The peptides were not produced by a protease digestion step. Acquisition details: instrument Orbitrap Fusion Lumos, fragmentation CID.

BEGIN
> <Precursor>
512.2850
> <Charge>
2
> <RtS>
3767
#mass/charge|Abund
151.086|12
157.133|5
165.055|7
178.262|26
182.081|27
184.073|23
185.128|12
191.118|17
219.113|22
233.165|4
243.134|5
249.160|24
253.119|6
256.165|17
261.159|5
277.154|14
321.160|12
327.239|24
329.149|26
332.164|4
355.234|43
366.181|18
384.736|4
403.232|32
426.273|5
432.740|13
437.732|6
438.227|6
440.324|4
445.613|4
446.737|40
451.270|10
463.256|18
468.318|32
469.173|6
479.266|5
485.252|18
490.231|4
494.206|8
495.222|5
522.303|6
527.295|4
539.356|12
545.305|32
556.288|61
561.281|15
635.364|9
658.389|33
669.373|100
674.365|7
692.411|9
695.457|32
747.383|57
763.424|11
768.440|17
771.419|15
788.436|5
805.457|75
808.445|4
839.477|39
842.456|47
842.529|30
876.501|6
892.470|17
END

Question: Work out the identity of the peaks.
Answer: {"a2": 191.118, "b2": 219.113, "y2-H2O": 243.134, "b3": 366.181, "y6++": 403.232, "b7-H2O++": 437.732, "b7-NH3++": 438.227, "b7++": 446.737, "a4": 451.270, "b4": 479.266, "y4-H2O": 527.295, "y4": 545.305, "b5": 635.364, "y5": 658.389, "b6": 763.424, "y6-NH3": 788.436, "y6": 805.457, "y7": 876.501, "b7": 892.470}

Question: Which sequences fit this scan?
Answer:
#1 FAFLRQEL (confident, 99%)
Probably co-isolated: IAAVIARFY (2+), giving y1 182.081, b2 185.128, b3 256.165, y2 329.149, b4 355.234, b5 468.318, y3 485.252, b6 539.356, y4 556.288, y5 669.373, b7 695.457, y6 768.440, y7 839.477, b8 842.529